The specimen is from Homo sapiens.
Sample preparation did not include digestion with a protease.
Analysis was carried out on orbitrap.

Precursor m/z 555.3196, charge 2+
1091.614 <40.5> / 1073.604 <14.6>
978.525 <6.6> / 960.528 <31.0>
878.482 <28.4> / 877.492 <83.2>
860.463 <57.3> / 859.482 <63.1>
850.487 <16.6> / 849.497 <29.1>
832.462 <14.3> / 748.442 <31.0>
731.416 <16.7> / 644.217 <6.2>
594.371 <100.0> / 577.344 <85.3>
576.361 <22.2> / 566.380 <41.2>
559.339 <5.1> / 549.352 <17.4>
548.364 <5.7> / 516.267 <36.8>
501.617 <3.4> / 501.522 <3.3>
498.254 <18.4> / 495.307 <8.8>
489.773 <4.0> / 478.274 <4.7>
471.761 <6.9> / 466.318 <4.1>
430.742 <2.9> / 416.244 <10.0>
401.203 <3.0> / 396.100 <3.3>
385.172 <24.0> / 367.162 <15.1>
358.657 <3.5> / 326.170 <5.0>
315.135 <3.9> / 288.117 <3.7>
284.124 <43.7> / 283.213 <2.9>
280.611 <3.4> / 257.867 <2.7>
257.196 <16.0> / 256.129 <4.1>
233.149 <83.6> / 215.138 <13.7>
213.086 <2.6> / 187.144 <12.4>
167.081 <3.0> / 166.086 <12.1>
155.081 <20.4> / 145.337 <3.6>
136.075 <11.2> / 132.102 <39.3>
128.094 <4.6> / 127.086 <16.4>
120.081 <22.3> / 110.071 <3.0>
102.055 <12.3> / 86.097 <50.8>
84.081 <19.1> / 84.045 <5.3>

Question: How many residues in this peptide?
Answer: Length: 10 residues.

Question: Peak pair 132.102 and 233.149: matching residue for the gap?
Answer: Delta = 101.047; match: threonine (T) (residue mass 101.048).

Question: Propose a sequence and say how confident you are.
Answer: QPRLVPGETL (0.99)

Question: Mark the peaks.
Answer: y1 132.102 | y2 233.149 | y5 516.267 | b4 495.307 | b5 594.371 | b7 748.442 | b8 877.492 | b9 978.525 | b9^2+ 489.773 | y2-18 215.138 | y4-18 401.203 | y5-18 498.254 | b4-17 478.274 | b5-18 576.361 | b5-17 577.344 | b7-17 731.416 | b8-18 859.482 | b8-17 860.463 | b8-17^2+ 430.742 | b9-18 960.528 | a5 566.380 | a8 849.497 | int(PG-28) 127.086 | int(PG) 155.081 | int(PGE) 284.124 | int(GET) 288.117 | int(PGET) 385.172 | imm. E-18 84.045 | imm. L/I 86.097 | imm. E 102.055